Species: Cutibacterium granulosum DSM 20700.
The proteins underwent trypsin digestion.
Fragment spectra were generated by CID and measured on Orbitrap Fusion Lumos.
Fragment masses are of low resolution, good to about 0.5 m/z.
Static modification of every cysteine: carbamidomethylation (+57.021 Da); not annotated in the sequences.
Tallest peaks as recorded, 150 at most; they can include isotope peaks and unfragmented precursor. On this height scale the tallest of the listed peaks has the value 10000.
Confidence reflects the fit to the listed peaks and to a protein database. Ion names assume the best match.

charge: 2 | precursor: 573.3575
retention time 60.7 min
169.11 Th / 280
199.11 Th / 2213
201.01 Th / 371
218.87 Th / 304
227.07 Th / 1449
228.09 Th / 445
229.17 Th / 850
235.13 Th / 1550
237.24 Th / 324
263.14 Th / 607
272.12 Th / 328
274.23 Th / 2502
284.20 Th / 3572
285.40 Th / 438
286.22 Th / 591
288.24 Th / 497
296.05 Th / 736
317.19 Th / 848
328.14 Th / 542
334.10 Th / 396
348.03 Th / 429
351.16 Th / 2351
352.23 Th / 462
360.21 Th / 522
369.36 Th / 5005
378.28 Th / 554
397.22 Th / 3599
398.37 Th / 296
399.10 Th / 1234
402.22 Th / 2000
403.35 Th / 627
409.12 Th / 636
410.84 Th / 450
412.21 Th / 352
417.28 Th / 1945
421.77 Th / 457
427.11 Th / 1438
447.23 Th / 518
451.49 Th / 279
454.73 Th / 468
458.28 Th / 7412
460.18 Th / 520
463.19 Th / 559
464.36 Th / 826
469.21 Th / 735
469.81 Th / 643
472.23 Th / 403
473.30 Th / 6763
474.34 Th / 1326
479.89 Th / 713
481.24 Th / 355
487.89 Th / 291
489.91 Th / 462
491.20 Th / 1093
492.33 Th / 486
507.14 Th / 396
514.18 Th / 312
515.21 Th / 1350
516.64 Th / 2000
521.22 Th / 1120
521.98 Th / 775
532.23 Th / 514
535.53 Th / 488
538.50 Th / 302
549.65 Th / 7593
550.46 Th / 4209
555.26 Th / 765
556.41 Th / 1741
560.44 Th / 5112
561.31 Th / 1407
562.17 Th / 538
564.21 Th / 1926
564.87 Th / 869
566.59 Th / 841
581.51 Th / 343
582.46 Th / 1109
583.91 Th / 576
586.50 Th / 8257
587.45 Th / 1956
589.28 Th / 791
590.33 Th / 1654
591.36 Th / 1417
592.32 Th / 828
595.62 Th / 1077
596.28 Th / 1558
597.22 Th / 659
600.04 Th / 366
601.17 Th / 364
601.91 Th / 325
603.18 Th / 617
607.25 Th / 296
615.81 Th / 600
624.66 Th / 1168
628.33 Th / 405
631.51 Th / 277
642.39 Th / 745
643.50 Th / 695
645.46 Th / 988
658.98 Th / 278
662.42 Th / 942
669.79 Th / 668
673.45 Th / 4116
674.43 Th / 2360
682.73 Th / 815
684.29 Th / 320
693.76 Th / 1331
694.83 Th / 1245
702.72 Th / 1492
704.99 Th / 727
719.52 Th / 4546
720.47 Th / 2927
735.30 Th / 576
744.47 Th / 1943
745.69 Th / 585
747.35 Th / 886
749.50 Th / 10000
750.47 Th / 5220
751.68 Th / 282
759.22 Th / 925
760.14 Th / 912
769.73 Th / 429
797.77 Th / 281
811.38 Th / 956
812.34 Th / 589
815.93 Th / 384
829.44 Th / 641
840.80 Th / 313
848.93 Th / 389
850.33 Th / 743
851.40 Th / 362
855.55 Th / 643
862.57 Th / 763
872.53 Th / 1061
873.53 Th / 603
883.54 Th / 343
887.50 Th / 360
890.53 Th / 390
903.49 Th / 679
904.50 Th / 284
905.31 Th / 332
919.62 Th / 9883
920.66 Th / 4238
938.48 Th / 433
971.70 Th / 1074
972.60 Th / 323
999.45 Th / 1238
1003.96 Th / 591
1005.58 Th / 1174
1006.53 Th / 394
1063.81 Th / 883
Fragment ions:
m/z 274.23: y2 +VR
m/z 402.22: y3 +Q
m/z 473.30: y4 +A
m/z 586.50: y5 +L
m/z 749.50: y6 +Y
m/z 862.57: y7 +L
m/z 919.62: y8 +G
m/z 227.07: b2 +LL
m/z 284.20: b3 +G
m/z 397.22: b4 +L
m/z 560.44: b5 +Y
m/z 673.45: b6 +L
m/z 744.47: b7 +A
m/z 872.53: b8 +Q
m/z 971.70: b9 +V
m/z 855.55: b8-17
m/z 199.11: a2
m/z 645.46: a6
m/z 398.37: b4 13C
m/z 403.35: y3 13C
m/z 474.34: y4 13C
m/z 561.31: b5 13C
m/z 587.45: y5 13C
m/z 674.43: b6 13C
m/z 750.47: y6 13C
m/z 873.53: b8 13C
m/z 920.66: y8 13C
m/z 972.60: b9 13C
Possible peptides:
- LLGLYLAQVR (very high, 99%)
Molecular formula: C54H92N14O13
Calculated monoisotopic mass: 1144.6968 Da
Precursor mass error: +3.2 ppm
Cleavages seen: 8 of 9
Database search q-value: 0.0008
Protein: Glutamine--fructose-6-phosphate aminotransferase [isomerizing] (glmS, A0A9X5R205)
Location: 416-425
Species: Cutibacterium granulosum